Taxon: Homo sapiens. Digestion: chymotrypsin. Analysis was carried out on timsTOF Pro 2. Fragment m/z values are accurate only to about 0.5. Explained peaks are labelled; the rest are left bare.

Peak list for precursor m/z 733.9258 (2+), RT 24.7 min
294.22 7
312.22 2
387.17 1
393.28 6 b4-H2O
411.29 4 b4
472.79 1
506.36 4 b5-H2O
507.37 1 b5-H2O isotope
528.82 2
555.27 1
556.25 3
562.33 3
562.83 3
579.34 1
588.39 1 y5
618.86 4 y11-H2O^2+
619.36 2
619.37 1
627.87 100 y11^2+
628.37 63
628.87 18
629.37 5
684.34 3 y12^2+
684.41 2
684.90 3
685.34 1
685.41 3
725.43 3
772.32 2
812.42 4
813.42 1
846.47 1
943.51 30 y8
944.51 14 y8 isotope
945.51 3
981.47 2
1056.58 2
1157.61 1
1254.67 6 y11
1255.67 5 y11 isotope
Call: VLPTIPEEEAKKL (confidence 0.99)
Molecular formula: C67H115N15O21
Mass error: -1.5 ppm
Explained intensity: 56%
From protein: Peroxiredoxin-6 (PRDX6, P30041)